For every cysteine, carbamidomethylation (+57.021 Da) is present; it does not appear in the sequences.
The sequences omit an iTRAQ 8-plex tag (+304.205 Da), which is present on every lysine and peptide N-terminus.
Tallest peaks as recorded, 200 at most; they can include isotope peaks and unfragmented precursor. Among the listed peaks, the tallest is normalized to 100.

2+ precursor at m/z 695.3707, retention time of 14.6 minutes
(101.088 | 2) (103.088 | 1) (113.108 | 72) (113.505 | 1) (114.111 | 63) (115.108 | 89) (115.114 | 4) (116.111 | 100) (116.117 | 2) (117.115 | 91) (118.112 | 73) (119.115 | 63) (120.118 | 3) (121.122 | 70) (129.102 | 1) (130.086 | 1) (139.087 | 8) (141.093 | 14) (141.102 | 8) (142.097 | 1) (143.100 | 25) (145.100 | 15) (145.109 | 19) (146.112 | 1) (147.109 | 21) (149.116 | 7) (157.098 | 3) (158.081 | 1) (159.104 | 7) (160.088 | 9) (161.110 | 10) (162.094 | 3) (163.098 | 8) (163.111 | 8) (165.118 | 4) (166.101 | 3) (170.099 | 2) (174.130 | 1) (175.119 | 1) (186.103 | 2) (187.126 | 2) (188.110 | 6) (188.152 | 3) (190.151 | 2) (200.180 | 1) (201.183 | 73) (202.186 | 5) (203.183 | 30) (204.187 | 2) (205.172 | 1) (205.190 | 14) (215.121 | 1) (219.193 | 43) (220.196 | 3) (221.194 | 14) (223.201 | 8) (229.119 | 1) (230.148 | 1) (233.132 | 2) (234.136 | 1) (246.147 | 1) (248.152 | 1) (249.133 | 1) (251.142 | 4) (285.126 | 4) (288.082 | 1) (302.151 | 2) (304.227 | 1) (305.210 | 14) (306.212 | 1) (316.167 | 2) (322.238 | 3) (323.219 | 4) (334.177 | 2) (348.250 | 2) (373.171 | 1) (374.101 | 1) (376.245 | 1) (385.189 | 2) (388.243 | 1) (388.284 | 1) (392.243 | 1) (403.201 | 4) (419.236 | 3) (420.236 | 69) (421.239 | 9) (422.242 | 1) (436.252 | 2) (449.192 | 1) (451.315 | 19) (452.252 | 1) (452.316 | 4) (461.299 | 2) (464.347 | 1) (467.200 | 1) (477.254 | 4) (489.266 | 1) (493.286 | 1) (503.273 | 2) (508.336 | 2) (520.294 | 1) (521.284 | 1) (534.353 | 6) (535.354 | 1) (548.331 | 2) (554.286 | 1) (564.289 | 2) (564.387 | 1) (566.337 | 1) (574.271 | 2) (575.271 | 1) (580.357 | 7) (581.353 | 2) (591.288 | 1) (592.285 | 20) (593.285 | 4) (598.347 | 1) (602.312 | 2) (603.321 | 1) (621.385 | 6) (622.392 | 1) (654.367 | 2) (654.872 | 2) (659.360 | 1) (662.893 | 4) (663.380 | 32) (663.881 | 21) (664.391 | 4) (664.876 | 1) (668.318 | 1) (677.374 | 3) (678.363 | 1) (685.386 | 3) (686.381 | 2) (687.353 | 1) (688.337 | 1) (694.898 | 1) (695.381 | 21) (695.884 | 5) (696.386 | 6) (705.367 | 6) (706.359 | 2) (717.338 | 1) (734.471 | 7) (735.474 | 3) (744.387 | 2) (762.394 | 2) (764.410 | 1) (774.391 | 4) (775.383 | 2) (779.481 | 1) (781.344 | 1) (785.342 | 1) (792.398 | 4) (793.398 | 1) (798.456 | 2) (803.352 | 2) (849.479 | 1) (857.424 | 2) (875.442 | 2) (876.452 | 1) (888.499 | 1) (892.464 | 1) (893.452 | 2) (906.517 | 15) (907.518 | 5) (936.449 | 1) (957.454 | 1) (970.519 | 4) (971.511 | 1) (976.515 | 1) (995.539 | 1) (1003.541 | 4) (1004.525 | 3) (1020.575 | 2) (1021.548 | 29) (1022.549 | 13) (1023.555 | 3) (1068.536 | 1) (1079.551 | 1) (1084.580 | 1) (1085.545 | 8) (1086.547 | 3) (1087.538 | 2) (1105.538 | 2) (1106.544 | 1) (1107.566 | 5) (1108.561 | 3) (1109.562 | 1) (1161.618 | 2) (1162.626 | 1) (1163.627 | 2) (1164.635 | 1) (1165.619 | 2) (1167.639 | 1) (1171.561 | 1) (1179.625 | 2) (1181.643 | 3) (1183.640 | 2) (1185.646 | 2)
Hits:
1. N[Deamidated]GDISM[Oxidation]K: confident, 99%
Modifications: deamidation on N1 and oxidation on M6 | Formula: C44[13C]14H100N14[15N]2O20S | Protein's organism: Microcystis aeruginosa | Stretches of unproven order: none
Ion assignments: tag reporter = 113.108; tag reporter = 114.111; tag reporter = 115.108; tag reporter = 115.114; tag reporter = 116.111; tag reporter = 116.117; tag reporter = 117.115; tag reporter = 118.112; tag reporter = 119.115; tag reporter = 120.118; tag reporter = 121.122; intact tag = 305.210; intact tag isotope = 306.212; a1 = 392.243; b1 = 420.236; b1 isotope = 421.239; b1 2nd isotope = 422.242; y1 = 451.315; y1 isotope = 452.316; b2 = 477.254; y2-64 = 534.353; y2-64 isotope = 535.354; a3 = 564.289; b3-18 = 574.271; b3-18 isotope = 575.271; b3 = 592.285; b3 isotope = 593.285; y2 = 598.347; y3-64 = 621.385; y3-64 isotope = 622.392; prec-64^2+ = 663.380; prec-64^2+ isotope = 663.881; a4 = 677.374; y3 = 685.386; b4-18 = 687.353; b4-17 = 688.337; b4 = 705.367; y4-64 = 734.471; y4-64 isotope = 735.474; b5-18 = 774.391; b5-17 = 775.383; b5 = 792.398; b5 isotope = 793.398; y4 = 798.456; y6-64 = 906.517; y6-64 isotope = 907.518; y6 = 970.519

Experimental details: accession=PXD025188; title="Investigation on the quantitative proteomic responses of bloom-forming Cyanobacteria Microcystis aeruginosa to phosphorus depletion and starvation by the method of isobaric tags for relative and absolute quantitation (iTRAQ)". Derived from Microcystis aeruginosa. Experimental condition: strain: FACHB-905; material: cells; medium: BG-11 with varied phosphorus; time: 7 days; mixed conditions: phosphorus 5.4 mg/L (2 replicates), 0.054 mg/L (3 replicates), 0 mg/L (3 replicates); fraction: SCX fraction 8. Digest: trypsin. The instrument was Q Exactive HF, and the fragmentation method was HCD.